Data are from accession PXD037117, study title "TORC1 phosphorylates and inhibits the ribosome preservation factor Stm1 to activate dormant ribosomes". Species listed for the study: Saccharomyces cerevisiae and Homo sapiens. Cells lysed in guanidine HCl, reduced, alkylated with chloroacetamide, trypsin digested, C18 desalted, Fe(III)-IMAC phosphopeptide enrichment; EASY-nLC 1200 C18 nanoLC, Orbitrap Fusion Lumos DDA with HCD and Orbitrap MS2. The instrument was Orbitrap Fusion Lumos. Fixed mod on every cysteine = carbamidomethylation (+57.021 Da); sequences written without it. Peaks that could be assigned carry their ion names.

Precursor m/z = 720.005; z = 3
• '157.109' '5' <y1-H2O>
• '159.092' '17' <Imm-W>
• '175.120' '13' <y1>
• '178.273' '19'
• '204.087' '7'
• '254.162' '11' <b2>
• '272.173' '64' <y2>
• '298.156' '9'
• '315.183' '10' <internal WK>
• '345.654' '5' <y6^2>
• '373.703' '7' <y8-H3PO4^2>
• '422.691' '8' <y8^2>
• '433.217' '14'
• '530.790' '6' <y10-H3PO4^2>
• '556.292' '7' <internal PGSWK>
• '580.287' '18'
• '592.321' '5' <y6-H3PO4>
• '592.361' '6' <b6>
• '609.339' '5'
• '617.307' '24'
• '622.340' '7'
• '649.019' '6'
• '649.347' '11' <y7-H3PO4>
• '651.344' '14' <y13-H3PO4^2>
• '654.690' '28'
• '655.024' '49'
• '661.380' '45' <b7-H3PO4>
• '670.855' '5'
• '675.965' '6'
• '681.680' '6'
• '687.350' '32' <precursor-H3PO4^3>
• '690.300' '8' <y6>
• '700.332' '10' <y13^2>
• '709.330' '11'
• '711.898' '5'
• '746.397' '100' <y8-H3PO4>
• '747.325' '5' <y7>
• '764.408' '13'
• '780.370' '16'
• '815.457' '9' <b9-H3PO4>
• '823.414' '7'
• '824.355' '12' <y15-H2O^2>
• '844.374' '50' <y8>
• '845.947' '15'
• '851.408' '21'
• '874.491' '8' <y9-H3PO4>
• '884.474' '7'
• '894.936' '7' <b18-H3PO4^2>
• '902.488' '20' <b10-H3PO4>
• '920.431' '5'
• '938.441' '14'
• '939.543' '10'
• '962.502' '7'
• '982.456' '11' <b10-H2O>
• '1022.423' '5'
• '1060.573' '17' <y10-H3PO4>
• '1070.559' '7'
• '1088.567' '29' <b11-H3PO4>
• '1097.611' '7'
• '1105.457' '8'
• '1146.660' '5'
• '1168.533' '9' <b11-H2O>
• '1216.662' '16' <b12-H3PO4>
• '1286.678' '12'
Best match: RPAPAVS(ph)PGSWKPGPPGS(ph)PR
Conf.: 0.99
Formula: C90H142N28O30P2
Bond coverage: 8 of 19
Neutral mass: 2156.993 Da